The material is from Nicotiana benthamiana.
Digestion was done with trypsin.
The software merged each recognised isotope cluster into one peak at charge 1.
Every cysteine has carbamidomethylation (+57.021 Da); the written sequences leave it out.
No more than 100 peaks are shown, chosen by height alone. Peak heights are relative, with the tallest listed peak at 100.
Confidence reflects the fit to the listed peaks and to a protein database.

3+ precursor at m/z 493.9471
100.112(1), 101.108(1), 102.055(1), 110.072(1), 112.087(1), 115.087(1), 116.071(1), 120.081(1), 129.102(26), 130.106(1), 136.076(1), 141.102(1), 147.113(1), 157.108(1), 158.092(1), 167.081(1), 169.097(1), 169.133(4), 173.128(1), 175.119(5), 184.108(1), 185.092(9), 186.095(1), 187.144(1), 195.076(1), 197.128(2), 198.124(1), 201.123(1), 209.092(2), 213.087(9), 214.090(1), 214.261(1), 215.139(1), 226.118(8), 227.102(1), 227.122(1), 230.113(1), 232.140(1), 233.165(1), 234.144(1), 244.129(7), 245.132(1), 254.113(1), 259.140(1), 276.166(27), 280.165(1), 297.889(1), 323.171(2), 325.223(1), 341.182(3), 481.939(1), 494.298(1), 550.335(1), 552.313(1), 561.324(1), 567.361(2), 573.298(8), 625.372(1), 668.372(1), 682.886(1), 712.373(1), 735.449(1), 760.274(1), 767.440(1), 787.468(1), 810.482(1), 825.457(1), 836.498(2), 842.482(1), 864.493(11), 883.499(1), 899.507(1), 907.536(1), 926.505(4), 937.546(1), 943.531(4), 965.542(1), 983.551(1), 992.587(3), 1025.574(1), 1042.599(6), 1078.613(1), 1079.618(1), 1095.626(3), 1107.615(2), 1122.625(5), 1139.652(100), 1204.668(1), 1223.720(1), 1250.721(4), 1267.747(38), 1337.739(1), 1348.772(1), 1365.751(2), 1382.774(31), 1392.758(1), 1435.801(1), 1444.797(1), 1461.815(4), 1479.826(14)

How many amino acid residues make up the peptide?
Residue count: 13.

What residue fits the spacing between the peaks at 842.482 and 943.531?
With a residue mass of 101.048, threonine (T) matches the gap of 101.049.

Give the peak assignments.
175.119,y1+
276.166,y2+
573.298,y5+
842.482,y7+
943.531,y8+
1042.599,y9+
1139.652,y10+
1267.747,y11+
1382.774,y12+
213.087,b2+
341.182,b3+
907.536,b8+
1204.668,b11+
157.108,y1-H2O+
158.092,y1-NH3+
259.140,y2-NH3+
230.113,y4-NH3++
712.373,y6-NH3+
825.457,y7-NH3+
926.505,y8-NH3+
1025.574,y9-NH3+
1122.625,y10-NH3+
561.324,y10-H2O++
1250.721,y11-NH3+
625.372,y11-H2O++
1365.751,y12-NH3+
682.886,y12-H2O++
195.076,b2-H2O+
323.171,b3-H2O+
185.092,a2+
1479.826,p+
141.102,int PA-CO
169.097,int PA
169.133,int PV-CO
173.128,int VT-CO
187.144,int TL-CO
197.128,int PV
201.123,int VT
215.139,int TL
244.129,int DK
325.223,int KPV
567.361,int PVTLR
101.108,immonium K
102.055,immonium E
112.087,immonium R-NH3
186.095,a2+ 13C
214.090,b2+ 13C
245.132,int DK 13C

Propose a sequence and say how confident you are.
PDKPVTLRPAETR
Est. probability: 99%
Other possibilities: n/a

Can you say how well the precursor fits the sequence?
Compared with the calculated m/z (493.9475), the error amounts to -0.7 ppm.

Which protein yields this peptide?
Large ribosomal subunit protein uL16c (rpl16, Q3C1L8, Nicotiana sylvestris), residues 70 to 82.

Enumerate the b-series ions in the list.
b2, b3, b8 and b11.